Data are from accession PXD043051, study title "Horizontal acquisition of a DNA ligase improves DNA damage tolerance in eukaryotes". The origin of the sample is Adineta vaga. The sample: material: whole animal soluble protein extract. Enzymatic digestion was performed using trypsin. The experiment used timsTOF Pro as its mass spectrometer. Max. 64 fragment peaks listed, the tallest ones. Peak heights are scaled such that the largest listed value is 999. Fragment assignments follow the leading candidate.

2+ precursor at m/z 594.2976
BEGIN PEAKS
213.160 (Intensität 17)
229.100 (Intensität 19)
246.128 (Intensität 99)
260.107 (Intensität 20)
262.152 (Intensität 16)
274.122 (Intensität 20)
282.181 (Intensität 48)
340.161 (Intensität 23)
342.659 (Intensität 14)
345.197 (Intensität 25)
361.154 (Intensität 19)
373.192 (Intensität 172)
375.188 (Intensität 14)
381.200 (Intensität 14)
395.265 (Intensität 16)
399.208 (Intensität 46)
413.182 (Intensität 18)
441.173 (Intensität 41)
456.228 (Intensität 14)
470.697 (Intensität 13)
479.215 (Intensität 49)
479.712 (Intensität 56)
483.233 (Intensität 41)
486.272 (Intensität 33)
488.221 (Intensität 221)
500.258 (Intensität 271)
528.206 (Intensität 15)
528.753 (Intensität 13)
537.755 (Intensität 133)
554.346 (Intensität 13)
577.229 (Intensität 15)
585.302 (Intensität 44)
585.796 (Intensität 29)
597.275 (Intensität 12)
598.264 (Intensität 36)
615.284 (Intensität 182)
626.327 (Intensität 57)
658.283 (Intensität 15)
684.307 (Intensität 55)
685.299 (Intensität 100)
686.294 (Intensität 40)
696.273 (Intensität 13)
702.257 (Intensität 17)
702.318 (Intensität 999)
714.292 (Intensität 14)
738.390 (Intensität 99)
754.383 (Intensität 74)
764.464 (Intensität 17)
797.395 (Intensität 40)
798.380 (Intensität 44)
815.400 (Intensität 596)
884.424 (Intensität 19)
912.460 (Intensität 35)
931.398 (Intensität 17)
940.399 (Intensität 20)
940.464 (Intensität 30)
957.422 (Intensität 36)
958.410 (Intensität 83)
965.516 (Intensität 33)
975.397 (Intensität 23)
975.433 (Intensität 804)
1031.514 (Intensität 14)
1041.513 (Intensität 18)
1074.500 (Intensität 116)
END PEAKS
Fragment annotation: 262.152 is y2 +SR; 399.208 is y3 +H; 500.258 is y4 +T; 615.284 is y5 +D; 702.318 is y6 +S; 815.400 is y7 +I; 975.433 is y8 +C(cam); 488.221 is y8^2+; 1074.500 is y9 +V; 537.755 is y9^2+; 213.160 is b2 +IV; 373.192 is b3 +C(cam); 486.272 is b4 +I; 381.200 is y3-H2O; 483.233 is y4-NH3; 597.275 is y5-H2O; 598.264 is y5-NH3; 684.307 is y6-H2O; 342.659 is y6-H2O^2+; 797.395 is y7-H2O; 798.380 is y7-NH3; 957.422 is y8-H2O; 958.410 is y8-NH3; 479.215 is y8-H2O^2+; 479.712 is y8-NH3^2+; 528.753 is y9-H2O^2+; 345.197 is a3; 246.128 is int(C(cam)I-CO); 260.107 is int(VC(cam)); 274.122 is int(C(cam)I); 361.154 is int(C(cam)IS); 441.173 is int(SDTH)
Candidate peptides: {"IVC(cam)ISDTHSR": "firm"}
Backbone bonds with an ion: 8 of 9
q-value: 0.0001